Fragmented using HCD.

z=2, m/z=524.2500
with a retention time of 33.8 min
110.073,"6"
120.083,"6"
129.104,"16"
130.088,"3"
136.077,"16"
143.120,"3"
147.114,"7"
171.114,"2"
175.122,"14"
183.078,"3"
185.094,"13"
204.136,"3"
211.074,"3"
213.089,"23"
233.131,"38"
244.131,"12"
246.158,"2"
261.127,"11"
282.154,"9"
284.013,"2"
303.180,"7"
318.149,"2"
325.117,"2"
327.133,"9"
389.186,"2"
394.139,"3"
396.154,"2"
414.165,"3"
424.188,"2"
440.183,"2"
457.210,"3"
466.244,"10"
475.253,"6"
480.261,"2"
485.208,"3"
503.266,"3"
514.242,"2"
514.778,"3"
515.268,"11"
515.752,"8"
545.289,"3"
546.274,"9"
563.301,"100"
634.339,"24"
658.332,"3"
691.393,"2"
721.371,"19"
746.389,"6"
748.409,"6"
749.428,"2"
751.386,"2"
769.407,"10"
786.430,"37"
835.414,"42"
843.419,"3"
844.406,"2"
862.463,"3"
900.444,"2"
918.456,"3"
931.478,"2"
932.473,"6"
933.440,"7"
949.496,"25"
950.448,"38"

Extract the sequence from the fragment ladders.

With a charge of 2+, the precursor at m/z 524.2500 amounts to 1046.485 Da as a neutral molecule.

The y-ion series, read from the C-terminus, with a start of 19.018 (water plus a proton):
y1 175.122: +156.104 = R
y2 246.158: +71.036 = A
y3 303.180: +57.022 = G
y4 466.244: +163.064 = Y
y5 563.301: +97.057 = P
y6 634.339: +71.038 = A
y7 721.371: +87.032 = S
y8 835.414: +114.043 = N
y9 950.448: +115.034 = D
Intact peptide (MH+) less the final y ion: 97.04 = P

From a start of one proton (1.007), the b ions read from the N-terminal end:
b2 213.089: +212.082 = perhaps D + P (order unknown)
b3 327.133: +114.044 = N
b4 414.165: +87.032 = S
b5 485.208: +71.043 = A

The match is PDNSAPYGAR (calculated mass 1046.478 Da).

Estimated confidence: very high
Interpreted peaks: 563.301 y(5), 835.414 y(8), 950.448 y(9), 233.131 PY-CO internal, 634.339 y(6), 213.089 b(2), 721.371 y(7), 136.077 Imm-Y, 175.122 y(1), 185.094 a(2), 261.127 PY internal, 466.244 y(4), 546.274 y(5)-NH3, 327.133 b(3), 282.154 y(5)^2, 303.180 y(3), 414.165 b(4), 485.208 b(5), 457.210 a(5), 246.158 y(2), 396.154 b(4)-H2O, 389.186 APYG internal, 318.149 PYG internal